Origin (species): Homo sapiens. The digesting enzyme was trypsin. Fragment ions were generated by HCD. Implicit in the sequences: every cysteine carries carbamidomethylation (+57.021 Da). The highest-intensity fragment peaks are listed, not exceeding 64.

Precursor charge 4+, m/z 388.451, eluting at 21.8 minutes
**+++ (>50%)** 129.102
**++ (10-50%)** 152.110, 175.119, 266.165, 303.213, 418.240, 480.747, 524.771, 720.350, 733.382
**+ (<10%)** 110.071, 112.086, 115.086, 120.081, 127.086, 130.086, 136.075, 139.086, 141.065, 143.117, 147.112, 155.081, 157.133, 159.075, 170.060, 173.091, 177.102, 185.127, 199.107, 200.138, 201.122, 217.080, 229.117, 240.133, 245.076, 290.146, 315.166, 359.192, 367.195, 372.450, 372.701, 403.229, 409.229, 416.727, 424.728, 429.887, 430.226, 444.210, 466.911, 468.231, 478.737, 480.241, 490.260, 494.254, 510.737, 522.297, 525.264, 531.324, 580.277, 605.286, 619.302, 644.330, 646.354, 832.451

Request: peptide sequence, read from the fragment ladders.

Neutral mass 1549.775 Da (precursor m/z 388.451, 4+).

y ions: C-terminus first, starting mass water plus a proton (19.018):
y1 147.112: +128.094 = K
y2 303.213: +156.101 = R
y3 418.240: +115.027 = D
y4 531.324: +113.084 = L/I
y5 646.354: +115.030 = D
y6 733.382: +87.028 = S
y7 832.451: +99.069 = V
Going from the last y ion to the whole peptide (MH+): 718.33 = a gap, not read here

Series: b; read from: N-terminus; start: a proton (1.007):
b2 200.138: +199.131 = perhaps A + K (order unknown)
b3 315.166: +115.028 = D
b4 444.210: +129.044 = E

Joining the ladders at b 444.210 and y 832.451: 275.13 = perhaps F + Q, or K + M(+15.99) (order unknown)

These steps get as far as [199.131 Da]DE[275.13 Da]VSDLDRK, leaving the gaps open. I and L are not distinguished.

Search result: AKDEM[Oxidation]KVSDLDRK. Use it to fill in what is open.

199.131 Da is AK, whose residues add up to 199.132.
275.13 Da is M[Oxidation]K, whose residues add up to 275.130.
Whole peptide: calculated 1549.777 Da, measured 1549.775.

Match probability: 0.99
Explained peaks:
129.102: y1-H2O
266.165: y4++
418.240: y3
152.110: y2++
733.382: y6
303.213: y2
416.727: y7++
531.324: y4
367.195: y6++
646.354: y5
147.112: y1
200.138: b2
430.226: int. KVSD
832.451: y7
315.166: b3
130.086: y1-NH3
510.737: b9++
444.210: b4
112.086: R-NH3 immonium
372.450: prec-CH4SO++++
372.701: prec-CH4SO++++ M+1